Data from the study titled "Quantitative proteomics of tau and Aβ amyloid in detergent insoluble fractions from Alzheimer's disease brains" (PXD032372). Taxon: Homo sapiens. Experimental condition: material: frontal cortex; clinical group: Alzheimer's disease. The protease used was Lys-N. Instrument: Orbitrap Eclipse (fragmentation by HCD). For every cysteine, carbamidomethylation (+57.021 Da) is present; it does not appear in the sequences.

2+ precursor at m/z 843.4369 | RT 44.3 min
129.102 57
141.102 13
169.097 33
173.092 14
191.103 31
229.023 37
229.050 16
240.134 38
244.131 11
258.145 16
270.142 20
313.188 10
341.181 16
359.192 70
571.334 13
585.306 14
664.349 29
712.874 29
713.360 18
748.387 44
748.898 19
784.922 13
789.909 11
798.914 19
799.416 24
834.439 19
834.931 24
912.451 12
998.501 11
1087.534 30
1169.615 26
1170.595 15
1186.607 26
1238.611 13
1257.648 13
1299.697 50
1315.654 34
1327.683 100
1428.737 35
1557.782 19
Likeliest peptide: KEIEVLERGDSAPATA
Est. probability: 99%
Other contenders: none close
Formula: C71H120N20O27
Bonds covered: 10 of 15
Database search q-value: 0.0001
From protein: Paralemmin-1 (PALM, O75781)
Taxon: Homo sapiens
Residues the ladder does not order: L6-D10, S11-A12
Fragment annotation: 141.102 = internal AP-CO | 169.097 = internal AP | 173.092 = y2-H2O | 191.103 = y2 | 240.134 = b2-H2O | 244.131 = y3-H2O | 258.145 = b2 | 270.142 = internal PAT | 341.181 = y4-H2O | 359.192 = y4 | 585.306 = b10++ | 664.349 = b12++ | 712.874 = b13++ | 748.387 = b14++ | 789.909 = b15-H2O++ | 798.914 = b15++ | 799.416 = b15++ 13C | 834.439 = parent-H2O++ | 834.931 = parent-NH3++ | 1087.534 = y11 | 1169.615 = b10 | 1186.607 = y12 | 1299.697 = a12 | 1315.654 = y13 | 1327.683 = b12 | 1428.737 = y14 | 1557.782 = y15